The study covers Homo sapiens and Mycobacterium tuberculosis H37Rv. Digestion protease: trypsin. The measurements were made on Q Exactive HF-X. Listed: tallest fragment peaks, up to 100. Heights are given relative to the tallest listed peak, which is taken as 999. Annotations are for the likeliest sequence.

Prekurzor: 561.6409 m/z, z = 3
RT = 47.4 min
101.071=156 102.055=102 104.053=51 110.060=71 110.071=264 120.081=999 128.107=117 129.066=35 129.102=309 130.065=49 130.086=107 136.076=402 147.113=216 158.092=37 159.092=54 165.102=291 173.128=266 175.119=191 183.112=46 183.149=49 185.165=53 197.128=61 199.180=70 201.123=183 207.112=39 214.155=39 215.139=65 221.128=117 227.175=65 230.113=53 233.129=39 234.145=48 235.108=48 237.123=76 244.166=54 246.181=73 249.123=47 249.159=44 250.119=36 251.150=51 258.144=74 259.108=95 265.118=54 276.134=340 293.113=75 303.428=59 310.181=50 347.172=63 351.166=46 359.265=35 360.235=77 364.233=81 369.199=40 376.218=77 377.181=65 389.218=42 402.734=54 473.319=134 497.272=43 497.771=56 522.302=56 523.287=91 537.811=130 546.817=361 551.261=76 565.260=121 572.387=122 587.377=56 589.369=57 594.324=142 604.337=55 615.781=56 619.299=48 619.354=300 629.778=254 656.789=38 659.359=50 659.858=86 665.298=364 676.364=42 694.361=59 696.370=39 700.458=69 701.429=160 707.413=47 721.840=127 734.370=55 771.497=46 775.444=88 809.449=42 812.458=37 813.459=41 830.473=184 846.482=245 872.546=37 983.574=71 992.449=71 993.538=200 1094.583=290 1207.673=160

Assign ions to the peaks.
175.119 = y1; 360.235 = y2; 473.319 = y3; 572.387 = y4; 701.429 = y5; 830.473 = y6; 993.538 = y7; 497.272 = y7²⁺; 1094.583 = y8; 1207.673 = y9; 604.337 = y9²⁺; 201.123 = b2; 158.092 = y1-NH3; 812.458 = y6-H2O; 659.359 = y10-H2O²⁺; 659.858 = y10-NH3²⁺; 183.112 = b2-H2O; 173.128 = a2; 377.181 = internal-TFQ; 389.218 = internal-FQL; 101.071 = Q immonium; 102.055 = E immonium; 120.081 = F immonium; 136.076 = Y immonium

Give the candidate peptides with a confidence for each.
1. VTFQLTYEEVLK(cam)R | 0.90

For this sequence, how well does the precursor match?
The calculated m/z equals 561.6419; accordingly, the error equals -1.8 ppm.

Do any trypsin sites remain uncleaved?
The peptide contains none.

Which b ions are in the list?
b2.

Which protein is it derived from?
Inter-alpha-trypsin inhibitor heavy chain H1 (ITIH1, P19827, Homo sapiens), residues 158 to 170.